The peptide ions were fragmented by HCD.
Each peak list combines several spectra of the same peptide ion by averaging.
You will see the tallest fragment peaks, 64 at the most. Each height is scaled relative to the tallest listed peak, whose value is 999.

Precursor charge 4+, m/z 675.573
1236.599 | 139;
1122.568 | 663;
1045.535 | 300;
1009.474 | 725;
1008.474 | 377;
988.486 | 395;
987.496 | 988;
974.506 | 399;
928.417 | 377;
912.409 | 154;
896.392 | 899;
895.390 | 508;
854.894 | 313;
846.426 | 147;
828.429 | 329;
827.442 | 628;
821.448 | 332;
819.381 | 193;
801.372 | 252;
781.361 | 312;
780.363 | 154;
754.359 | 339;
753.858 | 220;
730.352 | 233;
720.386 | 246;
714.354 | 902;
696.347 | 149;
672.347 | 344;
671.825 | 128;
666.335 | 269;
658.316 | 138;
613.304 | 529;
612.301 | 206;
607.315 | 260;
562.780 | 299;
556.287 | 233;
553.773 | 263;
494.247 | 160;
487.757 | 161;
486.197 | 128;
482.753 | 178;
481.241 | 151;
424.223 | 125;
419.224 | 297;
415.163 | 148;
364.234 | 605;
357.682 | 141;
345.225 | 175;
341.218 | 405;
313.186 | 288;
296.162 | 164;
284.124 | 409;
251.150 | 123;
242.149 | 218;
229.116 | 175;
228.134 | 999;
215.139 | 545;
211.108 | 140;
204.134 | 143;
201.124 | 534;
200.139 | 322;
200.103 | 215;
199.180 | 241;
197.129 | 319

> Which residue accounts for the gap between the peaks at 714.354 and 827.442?
Here the gap is 113.088, a match for leucine or isoleucine (L/I) with its residue mass of 113.084.

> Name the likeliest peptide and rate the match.
Q(pyro)ALQGVTFHM(ox)QPGEMAFLTGHSGAGK
Confidence in the match: highly likely
Other possibilities: Q(pyro)ALQGVTFHMQPGEM(ox)AFLTGHSGAGK (less likely)
The fragments leave the site open.

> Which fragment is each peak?
| m/z | ion |
|---|---|
| 204.134 | y2 |
| 419.224 | y5 |
| 556.287 | y6 |
| 613.304 | y7 |
| 714.354 | y8 |
| 357.682 | y8(2+) |
| 827.442 | y9 |
| 974.506 | y10 |
| 487.757 | y10(2+) |
| 1045.535 | y11 |
| 730.352 | y15(2+) |
| 296.162 | b3 |
| 424.223 | b4 |
| 481.241 | b5 |
| 828.429 | b8 |
| 696.347 | y8-18 |
| 854.894 | b16-17(2+) |
| 928.417 | b17-17(2+) |
| 284.124 | int. PGE |
| 313.186 | int. ALQ |
| 415.163 | int. PGEM |
| 486.197 | int. PGEMA |

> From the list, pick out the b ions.
b3, b4, b5 and b8.